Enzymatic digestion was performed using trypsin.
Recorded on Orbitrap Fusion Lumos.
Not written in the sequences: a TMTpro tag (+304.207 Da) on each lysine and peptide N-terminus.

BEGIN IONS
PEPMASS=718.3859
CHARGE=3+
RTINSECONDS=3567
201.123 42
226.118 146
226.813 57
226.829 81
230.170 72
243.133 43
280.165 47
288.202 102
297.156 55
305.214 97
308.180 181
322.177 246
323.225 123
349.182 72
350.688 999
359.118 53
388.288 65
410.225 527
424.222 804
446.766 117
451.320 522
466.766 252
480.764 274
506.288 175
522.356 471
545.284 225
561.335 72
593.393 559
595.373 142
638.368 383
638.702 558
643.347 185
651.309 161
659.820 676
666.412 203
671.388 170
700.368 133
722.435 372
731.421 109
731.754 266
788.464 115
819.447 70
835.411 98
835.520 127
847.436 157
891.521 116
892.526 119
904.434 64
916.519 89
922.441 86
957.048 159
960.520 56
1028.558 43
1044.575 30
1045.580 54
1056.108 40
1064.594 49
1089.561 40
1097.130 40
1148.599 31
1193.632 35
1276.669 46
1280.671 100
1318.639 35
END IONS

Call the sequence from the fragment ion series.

Precursor m/z 718.3859, charge 3+, neutral mass 2152.136 Da.

Reading the y ions from the C-terminus, with water plus a proton (19.018) as the start:
y1 451.320: +432.302 = K(+304.21)
y2 522.356: +71.036 = A
y3 593.393: +71.037 = A
y4 722.435: +129.042 = E
y5 835.520: +113.085 = L/I
y7 1064.594: +229.074 = a gap consistent with D + N
y8 1193.632: +129.038 = E
Gap from the last y ion to MH+: 959.51 = an unread stretch

b series, read from the N-terminus, starting from a proton (1.007):
b2 506.288: +505.281 = a gap consistent with N + S, after taking off the terminal +304.21
b3 643.347: +137.059 = H
b4 700.368: +57.021 = G
b5 847.436: +147.068 = F
b6 960.520: +113.084 = L/I
b7 1089.561: +129.041 = E
b9 1318.639: +229.078 = a gap consistent with D + N

Partial sequence: (505.281 Da)HGFLE(229.078 Da)LEAAK. Any L could be I.

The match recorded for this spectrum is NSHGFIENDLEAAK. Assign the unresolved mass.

- (+304.21)-NS: calculated 505.282, observed 505.281
- ND: calculated 229.070, observed 229.078
Whole peptide: calculated 2152.141 Da, measured 2152.136.

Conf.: confident
Fragment assignments: {"243.133": "internal IE", "305.214": "intact tag", "322.177": "b3++", "350.688": "b4++", "359.118": "internal END", "424.222": "b5++", "451.320": "y1", "466.766": "y6-H2O++", "480.764": "b6++", "506.288": "b2", "522.356": "y2", "545.284": "b7++", "593.393": "y3", "643.347": "b3", "651.309": "b9-NH3++", "659.820": "b9++", "700.368": "b4", "722.435": "y4", "819.447": "a5", "835.520": "y5", "847.436": "b5", "960.520": "b6", "1064.594": "y7", "1089.561": "b7", "1193.632": "y8", "1318.639": "b9"}